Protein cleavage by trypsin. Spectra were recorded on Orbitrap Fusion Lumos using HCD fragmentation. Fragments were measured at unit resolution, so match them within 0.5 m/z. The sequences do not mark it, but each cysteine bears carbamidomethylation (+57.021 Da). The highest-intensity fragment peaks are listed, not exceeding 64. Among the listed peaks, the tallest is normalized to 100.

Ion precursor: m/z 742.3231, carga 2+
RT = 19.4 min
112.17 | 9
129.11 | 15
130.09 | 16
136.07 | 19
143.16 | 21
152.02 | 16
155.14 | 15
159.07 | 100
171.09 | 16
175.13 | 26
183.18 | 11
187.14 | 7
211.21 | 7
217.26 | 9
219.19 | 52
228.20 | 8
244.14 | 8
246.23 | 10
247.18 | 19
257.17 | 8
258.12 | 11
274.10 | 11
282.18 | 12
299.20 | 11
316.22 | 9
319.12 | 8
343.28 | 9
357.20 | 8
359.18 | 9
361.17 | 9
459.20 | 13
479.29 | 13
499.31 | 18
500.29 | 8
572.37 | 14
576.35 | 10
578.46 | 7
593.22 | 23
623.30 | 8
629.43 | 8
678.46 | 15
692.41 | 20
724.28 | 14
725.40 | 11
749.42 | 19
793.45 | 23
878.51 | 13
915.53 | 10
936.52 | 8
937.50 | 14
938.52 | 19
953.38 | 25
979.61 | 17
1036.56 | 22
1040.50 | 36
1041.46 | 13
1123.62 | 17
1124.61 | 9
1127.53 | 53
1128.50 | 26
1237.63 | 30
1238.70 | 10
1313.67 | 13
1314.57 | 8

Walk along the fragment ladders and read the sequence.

Charge 2+ and m/z 742.3231 put the neutral mass of the precursor at 1482.632 Da.

Beginning at water plus a proton (19.018), read the y ions from the C-terminus:
y1 175.13: +156.11 = R
y3 319.12: +143.99 = possibly G + S (order not shown)
y4 479.29: +160.17 = C(+57.02)
y5 593.22: +113.93 = N
y6 692.41: +99.19 = V
y7 793.45: +101.04 = T
y8 953.38: +159.93 = C(+57.02)
y9 1040.50: +87.12 = S
y10 1127.53: +87.03 = S
y11 1313.67: +186.14 = W
From the final y ion to the whole peptide (MH+): 169.97 = possibly A + V, or G + L/I (order not shown)

b series, read from the N-terminus, starting from a proton (1.007):
b2 171.09: +170.08 = possibly A + V, or G + L/I (order not shown)
b3 357.20: +186.11 = W

Putting the steps together: <170.08>WSSCTVNC<143.99>R. This is not a full sequence.

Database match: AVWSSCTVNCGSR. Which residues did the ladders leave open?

170.08: AV, 170.106 by calculation
143.99: GS, 144.053 by calculation
Peptide mass: 1482.634 Da (calculated).

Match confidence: 0.99
Interpreted peaks: 159.07 -> imm(W), 1127.53 -> y10, 1040.50 -> y9, 1128.50 -> y10 isotope, 175.13 -> y1, 953.38 -> y8, 793.45 -> y7, 593.22 -> y5, 143.16 -> a2, 692.41 -> y6, 171.09 -> b2, 1041.46 -> y9 isotope, 1313.67 -> y11, 479.29 -> y4, 576.35 -> y5-NH3, 357.20 -> b3, 319.12 -> y3, 1314.57 -> y11 isotope, 244.14 -> y2-H2O